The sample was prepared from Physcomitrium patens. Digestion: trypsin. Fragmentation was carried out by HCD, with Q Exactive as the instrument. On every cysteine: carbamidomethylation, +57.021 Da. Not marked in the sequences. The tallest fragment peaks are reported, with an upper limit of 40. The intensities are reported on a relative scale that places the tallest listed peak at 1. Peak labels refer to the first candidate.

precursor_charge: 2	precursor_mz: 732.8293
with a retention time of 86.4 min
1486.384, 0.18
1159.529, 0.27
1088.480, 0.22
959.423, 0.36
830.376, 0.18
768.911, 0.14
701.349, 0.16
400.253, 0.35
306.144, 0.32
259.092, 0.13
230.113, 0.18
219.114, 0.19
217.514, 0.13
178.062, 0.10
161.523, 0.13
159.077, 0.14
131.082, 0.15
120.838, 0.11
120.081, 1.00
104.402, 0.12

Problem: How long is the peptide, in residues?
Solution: The peptide has 14 residues.

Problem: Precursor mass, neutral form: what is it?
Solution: Evaluating 2 × (m/z − 1.00728) gives 1463.644 Da.

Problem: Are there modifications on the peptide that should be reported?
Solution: Negative.

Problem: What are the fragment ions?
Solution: {"120.081": "immonium F", "131.082": "a2", "159.077": "b2", "219.114": "AF internal", "259.092": "EE internal", "306.144": "b3", "400.253": "y4", "701.349": "y7", "830.376": "y8", "959.423": "y9", "1088.480": "y10", "1159.529": "y11"}

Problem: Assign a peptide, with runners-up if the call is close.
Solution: SAFAEEEADDGPVK [99%]

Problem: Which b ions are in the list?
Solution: b2 and b3.

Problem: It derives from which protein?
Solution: Eukaryotic translation initiation factor 5B (LOC112280811, A0A2K1KQE7), residues 769 to 782 (other genes whose proteins hold it: 2).